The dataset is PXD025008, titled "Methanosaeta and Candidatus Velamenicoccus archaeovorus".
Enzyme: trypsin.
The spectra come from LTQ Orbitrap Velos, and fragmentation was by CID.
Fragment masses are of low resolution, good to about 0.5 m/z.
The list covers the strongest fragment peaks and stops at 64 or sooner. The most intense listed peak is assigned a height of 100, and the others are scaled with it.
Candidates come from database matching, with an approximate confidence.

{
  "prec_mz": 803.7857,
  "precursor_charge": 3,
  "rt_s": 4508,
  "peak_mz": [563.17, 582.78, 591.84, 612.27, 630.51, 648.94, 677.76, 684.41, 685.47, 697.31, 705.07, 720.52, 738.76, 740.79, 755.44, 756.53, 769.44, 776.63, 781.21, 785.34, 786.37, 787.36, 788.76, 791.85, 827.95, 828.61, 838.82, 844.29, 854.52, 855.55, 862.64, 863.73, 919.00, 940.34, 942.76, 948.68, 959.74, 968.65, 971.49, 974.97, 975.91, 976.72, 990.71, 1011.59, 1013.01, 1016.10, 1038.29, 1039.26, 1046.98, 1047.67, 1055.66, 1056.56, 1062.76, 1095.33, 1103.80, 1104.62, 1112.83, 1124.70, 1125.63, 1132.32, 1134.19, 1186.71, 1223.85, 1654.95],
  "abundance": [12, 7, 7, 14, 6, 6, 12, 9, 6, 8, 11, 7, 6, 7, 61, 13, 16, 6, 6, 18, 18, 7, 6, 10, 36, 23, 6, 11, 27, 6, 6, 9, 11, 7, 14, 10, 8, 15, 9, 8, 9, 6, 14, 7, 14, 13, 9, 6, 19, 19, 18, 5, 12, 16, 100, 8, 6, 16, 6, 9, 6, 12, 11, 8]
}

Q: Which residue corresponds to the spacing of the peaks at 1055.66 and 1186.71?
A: The peaks are 131.05 apart, matching methionine (M) with residue mass 131.04.

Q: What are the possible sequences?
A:
- TAIVEGLAQQIVMSNVPEVLIGK | confident, 99%

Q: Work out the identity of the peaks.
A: 854.52 [y(8)]; 968.65 [y(9)]; 1055.66 [y(10)]; 1186.71 [y(11)]; 863.73 [y(16)(2+)]; 948.68 [y(18)(2+)]; 1013.01 [y(19)(2+)]; 1062.76 [y(20)(2+)]; 684.41 [b(7)]; 1011.59 [b(10)]; 1124.70 [b(11)]; 563.17 [b(11)(2+)]; 1223.85 [b(12)]; 612.27 [b(12)(2+)]; 990.71 [b(19)(2+)]; 1046.98 [b(20)(2+)]; 1103.80 [b(21)(2+)]; 1132.32 [b(22)(2+)]; 769.44 [b(15)-18(2+)]; 1038.29 [b(20)-18(2+)]; 755.44 [b(8) or y(7)]; 827.95 [b(16)(2+) or y(15)(2+)]; 1056.56 [y(10)+i]; 1125.63 [b(11)+i]

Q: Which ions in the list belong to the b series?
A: b7, b10, b11, b12, b19, b20, b21 and b22.

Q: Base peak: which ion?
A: m/z 1103.80 is labelled b(21)(2+), which refers to the first 21 residues (TAIVEGLAQQIVMSNVPEVLI), charge 2+.

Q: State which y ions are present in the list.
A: y8, y9, y10, y11, y16, y18, y19 and y20.